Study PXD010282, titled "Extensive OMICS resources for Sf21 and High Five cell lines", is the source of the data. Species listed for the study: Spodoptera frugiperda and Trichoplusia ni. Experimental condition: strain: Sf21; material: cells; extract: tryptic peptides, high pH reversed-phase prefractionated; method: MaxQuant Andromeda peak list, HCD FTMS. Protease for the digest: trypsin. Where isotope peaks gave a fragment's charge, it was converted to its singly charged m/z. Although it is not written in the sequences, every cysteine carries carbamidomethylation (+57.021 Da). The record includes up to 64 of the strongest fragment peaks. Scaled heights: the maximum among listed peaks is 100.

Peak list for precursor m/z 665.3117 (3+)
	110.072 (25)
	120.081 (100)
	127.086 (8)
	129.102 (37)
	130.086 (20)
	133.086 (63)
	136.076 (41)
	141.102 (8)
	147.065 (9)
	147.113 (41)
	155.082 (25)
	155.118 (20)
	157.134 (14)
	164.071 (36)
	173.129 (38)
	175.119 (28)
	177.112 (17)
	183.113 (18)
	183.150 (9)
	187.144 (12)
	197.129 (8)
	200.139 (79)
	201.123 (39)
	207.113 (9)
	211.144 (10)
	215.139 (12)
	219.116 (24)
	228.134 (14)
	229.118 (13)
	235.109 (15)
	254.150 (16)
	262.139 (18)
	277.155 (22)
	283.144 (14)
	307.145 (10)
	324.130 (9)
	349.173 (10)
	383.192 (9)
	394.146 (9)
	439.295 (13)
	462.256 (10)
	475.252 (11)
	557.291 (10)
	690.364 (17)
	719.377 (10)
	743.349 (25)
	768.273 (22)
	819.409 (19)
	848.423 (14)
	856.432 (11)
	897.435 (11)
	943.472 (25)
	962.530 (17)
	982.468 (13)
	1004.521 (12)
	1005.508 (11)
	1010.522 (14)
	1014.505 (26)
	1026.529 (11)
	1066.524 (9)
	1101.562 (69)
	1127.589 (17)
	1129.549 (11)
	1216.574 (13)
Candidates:
- M(ox)VM(ox)MNEVLASLGEHLCK, probability 0.60
- MVM(ox)M(ox)NEVLASLGEHLCK, probability 0.35
- M(ox)VMM(ox)NEVLASLGEHLCK, probability 0.05
Same sequence; the site is what is uncertain.
Labelled peaks (best match):
y1 +K	147.113
y2 +C	307.145
y4 +HL	557.291
y6 +GE	743.349
y7 +L	856.432
y8 +S	943.472
y9 +A	1014.505
y10 +L	1127.589
b3 +M(ox)VM(ox)	394.146
b6 +MNE	768.273
y1-H2O	129.102
y1-NH3	130.086
b2-CH4SO	183.113
a2	219.116
Imm-H	110.072